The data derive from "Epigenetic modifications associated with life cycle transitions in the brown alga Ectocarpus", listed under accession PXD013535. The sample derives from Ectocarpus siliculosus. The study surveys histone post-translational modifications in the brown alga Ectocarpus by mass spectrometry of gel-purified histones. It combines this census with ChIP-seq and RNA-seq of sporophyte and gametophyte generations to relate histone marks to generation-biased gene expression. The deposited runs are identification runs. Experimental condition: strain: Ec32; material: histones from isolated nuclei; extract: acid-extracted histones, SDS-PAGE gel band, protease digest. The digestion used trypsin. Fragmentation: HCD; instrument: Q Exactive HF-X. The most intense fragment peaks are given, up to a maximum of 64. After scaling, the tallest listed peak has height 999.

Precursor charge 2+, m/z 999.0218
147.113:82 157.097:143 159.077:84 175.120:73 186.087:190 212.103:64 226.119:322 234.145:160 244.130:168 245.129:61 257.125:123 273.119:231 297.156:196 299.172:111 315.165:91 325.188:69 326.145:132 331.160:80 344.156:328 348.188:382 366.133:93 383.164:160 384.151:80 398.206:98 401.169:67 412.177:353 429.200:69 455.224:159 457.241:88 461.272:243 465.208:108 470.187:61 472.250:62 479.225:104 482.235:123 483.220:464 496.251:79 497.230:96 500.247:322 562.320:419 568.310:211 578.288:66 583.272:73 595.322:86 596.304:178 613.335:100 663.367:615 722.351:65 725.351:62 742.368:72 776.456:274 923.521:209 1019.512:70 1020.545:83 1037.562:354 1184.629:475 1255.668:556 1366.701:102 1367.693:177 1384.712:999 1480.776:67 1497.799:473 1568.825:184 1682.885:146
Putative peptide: GVSANAIEAFNFLTTLNSK, high
Chemical formula: C89H141N23O29; Matched intensity: 79%; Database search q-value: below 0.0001; From protein: Uncharacterized protein (Esi_0474_0004, D7G2F4); Protein positions: 70-88; Precursor neutral mass: 1996.029 Da; Residues whose order the peaks leave open: G1-V2
Annotated peaks: 147.113 -> y1 | 234.145 -> y2 | 348.188 -> y3 | 461.272 -> y4 | 562.320 -> y5 | 663.367 -> y6 | 776.456 -> y7 | 923.521 -> y8 | 1037.562 -> y9 | 1184.629 -> y10 | 1255.668 -> y11 | 1384.712 -> y12 | 1497.799 -> y13 | 1568.825 -> y14 | 1682.885 -> y15 | 157.097 -> b2 | 244.130 -> b3 | 315.165 -> b4 | 500.247 -> b6 | 613.335 -> b7 | 742.368 -> b8 | 331.160 -> y3-NH3 | 1020.545 -> y9-NH3 | 1366.701 -> y12-H2O | 1367.693 -> y12-NH3 | 1480.776 -> y13-NH3 | 226.119 -> b3-H2O | 297.156 -> b4-H2O | 482.235 -> b6-H2O | 483.220 -> b6-NH3 | 595.322 -> b7-H2O | 596.304 -> b7-NH3 | 725.351 -> b8-NH3 | 472.250 -> a6 | 159.077 -> internal-SA | 186.087 -> internal-AN | 257.125 -> internal-ANA | 273.119 -> internal-SAN | 299.172 -> internal-NAI | 344.156 -> internal-SANA